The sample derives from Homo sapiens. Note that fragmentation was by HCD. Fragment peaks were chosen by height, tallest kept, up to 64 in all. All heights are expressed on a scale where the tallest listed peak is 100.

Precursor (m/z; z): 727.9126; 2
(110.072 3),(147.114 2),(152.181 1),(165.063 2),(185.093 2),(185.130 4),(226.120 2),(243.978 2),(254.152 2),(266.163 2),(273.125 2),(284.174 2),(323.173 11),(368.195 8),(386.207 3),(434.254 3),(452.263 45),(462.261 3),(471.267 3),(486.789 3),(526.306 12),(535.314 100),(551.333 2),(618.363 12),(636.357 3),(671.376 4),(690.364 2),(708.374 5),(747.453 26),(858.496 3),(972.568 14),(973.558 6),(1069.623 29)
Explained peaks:
* 147.114 = y1 +K
* 284.174 = y2 +H
* 452.263 = y4 +PA
* 551.333 = y5 +V
* 747.453 = y7 +PV
* 972.568 = y9 +PQ
* 486.789 = y9++
* 1069.623 = y10 +P
* 535.314 = y10++
* 671.376 = y14++
* 185.130 = b2 +LA
* 386.207 = b5 +GGS
* 708.374 = b8 +PPQ
* 266.163 = y2-H2O
* 434.254 = y4-H2O
* 858.496 = y8-NH3
* 368.195 = b5-H2O
* 690.364 = b8-H2O
* 185.093 = int. SP
* 226.120 = int. PQ
* 323.173 = int. PPQ
* 618.363 = int. PPQPVV
* 110.072 = immonium H
Candidates:
- LAGGSPPQPVVPAHK, probability 99%
Elemental formula: C66H107N19O18 | Calculated mass: 1453.8041 Da | Mass error: +4.5 ppm | Bond coverage: 9 of 14 | Species: Homo sapiens | Precursor neutral mass: 1453.811 Da